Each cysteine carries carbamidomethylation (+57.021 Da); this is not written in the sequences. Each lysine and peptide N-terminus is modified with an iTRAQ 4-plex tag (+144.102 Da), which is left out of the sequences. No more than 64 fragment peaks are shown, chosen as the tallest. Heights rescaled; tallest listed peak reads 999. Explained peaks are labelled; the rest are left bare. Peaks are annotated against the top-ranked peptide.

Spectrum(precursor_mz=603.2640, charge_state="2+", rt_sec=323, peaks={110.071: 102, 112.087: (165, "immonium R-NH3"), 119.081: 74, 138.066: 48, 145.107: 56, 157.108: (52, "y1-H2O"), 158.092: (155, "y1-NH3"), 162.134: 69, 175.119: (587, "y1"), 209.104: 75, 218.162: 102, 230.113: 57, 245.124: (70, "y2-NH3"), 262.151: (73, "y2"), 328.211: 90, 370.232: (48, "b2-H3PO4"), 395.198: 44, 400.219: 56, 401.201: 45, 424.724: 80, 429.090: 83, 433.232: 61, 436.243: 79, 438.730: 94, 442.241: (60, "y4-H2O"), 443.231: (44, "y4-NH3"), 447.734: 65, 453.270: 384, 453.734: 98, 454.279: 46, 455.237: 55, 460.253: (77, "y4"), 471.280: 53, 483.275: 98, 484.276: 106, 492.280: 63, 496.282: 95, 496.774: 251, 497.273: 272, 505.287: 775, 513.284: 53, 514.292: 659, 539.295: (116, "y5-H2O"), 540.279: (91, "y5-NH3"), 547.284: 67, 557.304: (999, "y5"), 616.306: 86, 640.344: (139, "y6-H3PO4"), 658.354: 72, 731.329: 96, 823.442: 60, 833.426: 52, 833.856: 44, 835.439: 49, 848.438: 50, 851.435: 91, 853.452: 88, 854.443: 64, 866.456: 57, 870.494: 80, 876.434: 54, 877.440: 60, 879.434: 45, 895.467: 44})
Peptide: S(+79.97)RT(+79.97)PPTSR, 98%
Mods: phosphorylation on S1 and phosphorylation on T3
Monoisotopic mass: 1204.5125 Da
Cleavages seen: 4 of 7
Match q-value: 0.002
Source protein: Serine/arginine repetitive matrix protein 2 (SRRM2, Q9UQ35)
Observed mass: 1204.513 Da
Residues the ladder does not order: S1-T3, P5-T6

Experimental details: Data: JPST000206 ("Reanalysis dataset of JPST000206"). The biological material was derived from Homo sapiens. Conditions of this sample: strain: HCT116; material: cells; extract: IMAC phosphopeptide enrichment; itraq mix: metastatic clone (116, 117) and non-metastatic parent clone (114, 115). Digestion of the proteins employed trypsin. The data come from LTQ Orbitrap Velos.